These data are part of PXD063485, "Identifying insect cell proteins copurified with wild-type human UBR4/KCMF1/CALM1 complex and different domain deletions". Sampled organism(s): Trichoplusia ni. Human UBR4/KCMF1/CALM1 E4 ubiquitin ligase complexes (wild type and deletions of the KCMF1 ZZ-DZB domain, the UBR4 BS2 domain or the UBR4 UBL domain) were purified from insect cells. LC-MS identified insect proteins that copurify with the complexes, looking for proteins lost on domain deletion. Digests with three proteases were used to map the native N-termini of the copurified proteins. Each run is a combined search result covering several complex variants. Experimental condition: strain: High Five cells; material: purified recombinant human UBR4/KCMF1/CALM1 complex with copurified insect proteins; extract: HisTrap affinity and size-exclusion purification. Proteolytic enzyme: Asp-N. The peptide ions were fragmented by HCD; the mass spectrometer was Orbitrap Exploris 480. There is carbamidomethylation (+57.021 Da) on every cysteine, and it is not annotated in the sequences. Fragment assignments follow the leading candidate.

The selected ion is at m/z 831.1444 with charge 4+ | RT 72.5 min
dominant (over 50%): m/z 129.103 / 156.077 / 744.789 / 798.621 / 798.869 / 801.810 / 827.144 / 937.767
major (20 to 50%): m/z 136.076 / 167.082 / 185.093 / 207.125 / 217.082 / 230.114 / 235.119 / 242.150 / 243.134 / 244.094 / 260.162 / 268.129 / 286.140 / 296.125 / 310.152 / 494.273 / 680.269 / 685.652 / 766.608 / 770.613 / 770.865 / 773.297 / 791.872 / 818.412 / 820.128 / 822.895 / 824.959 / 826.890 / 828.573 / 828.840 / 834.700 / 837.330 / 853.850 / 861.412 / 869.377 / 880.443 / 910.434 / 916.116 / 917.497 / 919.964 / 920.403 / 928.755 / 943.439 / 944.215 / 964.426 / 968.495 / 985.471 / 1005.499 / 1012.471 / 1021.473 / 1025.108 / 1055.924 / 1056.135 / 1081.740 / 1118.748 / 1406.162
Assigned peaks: y(2) +QL (260.162), y(4) +PH (494.273), y(17)^2 (824.959), y(20)^2 +GGA (917.497), y(26)^3 (818.412), y(28)^3 +RH (916.116), b(2) +SE (217.082), b(7) (869.377), b(12)^2 (680.269), b(13)^2 +E (744.789), b(14)^2 +G (773.297), b(15)^2 +G (801.810), b(16)^2 +A (837.330), b(29)^3 (943.439), b(31)^3 +PH (1021.473), y(2)-H2O (242.150), y(2)-NH3 (243.134), precursor-NH3^4 (826.890), int. GEG (244.094), precursor-NH3^4+i (827.144)
Top candidate: SEETERHGEGSCEGGAGGGGSSVARVLLTPHQL - 0.90
Chemical formula: C134H217N45O52S; Calculated monoisotopic mass: 3320.5440 Da; Precursor mass error: +1.4 ppm; Bond coverage: 10 of 32; Taxon: Trichoplusia ni; Measured neutral mass: 3320.548 Da; Residues whose order the peaks leave open: S1-E2, E3-E5, R6-H7, G8-C12, G17-T29, P30-H31, Q32-L33